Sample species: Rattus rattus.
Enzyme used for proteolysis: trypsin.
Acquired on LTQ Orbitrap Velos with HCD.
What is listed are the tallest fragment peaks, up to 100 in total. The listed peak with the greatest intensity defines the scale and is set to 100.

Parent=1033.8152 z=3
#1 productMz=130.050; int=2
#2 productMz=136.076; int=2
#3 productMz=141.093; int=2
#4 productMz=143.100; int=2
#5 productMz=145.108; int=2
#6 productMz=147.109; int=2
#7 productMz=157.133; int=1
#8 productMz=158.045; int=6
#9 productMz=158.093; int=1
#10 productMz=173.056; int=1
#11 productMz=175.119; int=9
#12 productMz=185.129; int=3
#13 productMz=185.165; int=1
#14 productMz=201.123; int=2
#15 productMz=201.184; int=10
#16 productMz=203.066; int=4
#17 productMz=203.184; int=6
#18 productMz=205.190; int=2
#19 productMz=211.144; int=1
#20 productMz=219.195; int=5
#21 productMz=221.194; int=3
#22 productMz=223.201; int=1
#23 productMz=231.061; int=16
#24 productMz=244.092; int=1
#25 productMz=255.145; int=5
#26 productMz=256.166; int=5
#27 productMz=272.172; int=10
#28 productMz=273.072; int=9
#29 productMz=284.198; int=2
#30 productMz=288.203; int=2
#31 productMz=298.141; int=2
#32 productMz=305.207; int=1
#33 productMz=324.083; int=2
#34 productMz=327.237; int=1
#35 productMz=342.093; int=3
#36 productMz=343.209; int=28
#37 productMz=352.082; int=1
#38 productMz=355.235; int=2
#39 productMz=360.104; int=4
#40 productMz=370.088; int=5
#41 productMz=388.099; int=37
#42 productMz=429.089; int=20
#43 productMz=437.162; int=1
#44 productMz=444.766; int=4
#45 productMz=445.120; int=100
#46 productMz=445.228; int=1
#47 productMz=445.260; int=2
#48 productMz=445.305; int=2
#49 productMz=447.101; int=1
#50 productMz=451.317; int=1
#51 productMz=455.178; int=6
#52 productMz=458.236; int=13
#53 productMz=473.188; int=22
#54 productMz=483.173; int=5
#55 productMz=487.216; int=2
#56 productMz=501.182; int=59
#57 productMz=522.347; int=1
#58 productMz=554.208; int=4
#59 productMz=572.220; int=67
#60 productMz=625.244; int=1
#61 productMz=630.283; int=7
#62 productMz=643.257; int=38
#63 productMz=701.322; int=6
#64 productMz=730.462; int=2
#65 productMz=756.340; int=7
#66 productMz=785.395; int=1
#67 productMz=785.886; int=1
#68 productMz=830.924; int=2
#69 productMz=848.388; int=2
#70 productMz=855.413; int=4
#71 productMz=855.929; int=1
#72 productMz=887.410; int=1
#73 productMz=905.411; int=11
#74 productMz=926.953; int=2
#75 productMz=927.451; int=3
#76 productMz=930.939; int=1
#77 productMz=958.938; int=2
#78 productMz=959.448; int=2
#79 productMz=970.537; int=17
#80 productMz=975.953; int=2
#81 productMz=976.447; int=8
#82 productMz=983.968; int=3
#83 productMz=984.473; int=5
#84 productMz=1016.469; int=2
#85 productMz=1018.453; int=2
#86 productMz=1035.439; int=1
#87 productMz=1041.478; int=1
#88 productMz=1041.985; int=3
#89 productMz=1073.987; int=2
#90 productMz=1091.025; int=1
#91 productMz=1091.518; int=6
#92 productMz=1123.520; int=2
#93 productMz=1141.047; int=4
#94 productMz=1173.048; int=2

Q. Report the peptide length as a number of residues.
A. 27 amino acid residues.

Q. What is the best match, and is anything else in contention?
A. (ac)-DDDIAALVVDNGSGM(ox)C(cam)K(itraq8)AGFAGDDAPR 0.99

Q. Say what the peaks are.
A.
a1	130.050
int IA-CO	157.133
b1	158.045
y1-NH3	158.093
int GD	173.056
y1	175.119
int IA	185.129
int DD-CO	203.066
int DD	231.061
int AGD	244.092
y2-NH3	255.145
int IAA	256.166
y2	272.172
b2	273.072
int ALV	284.198
cleaved tag	305.207
y3	343.209
int AALV	355.235
a3	360.104
b3-H2O	370.088
b3	388.099
y4	458.236
a4	473.188
b4-H2O	483.173
b4	501.182
b5-H2O	554.208
b5	572.220
b6-H2O	625.244
y6	630.283
b6	643.257
y7	701.322
b7	756.340
y8	848.388
b8	855.413
y9	905.411
y10	976.447